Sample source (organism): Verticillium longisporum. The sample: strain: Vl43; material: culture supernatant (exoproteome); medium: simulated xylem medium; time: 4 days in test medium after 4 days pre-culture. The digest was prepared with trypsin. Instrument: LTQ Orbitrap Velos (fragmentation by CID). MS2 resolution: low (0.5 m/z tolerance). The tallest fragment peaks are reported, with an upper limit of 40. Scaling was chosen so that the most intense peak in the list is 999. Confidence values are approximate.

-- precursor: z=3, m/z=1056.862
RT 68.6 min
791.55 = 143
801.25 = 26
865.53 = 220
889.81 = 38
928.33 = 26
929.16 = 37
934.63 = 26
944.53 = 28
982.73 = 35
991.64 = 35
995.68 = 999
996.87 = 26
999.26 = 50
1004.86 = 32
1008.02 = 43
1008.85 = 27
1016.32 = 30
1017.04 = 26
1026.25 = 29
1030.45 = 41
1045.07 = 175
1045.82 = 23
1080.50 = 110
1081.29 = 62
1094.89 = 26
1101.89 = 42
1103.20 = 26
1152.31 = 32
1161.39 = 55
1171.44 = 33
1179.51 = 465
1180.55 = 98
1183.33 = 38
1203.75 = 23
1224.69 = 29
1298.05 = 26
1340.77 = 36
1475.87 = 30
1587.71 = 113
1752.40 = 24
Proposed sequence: YGWIDQGFLVPDPVPAELYE(me)PFGQFAAK (tentative)
Neutral mass: 3167.564 Da
What each peak is:
y8 865.53
y10 1171.44
y14++ 791.55
y18++ 995.68
y19++ 1045.07
y22++ 1203.75
b9 1080.50
b10 1179.51
b14 1587.71
b10 13C 1180.55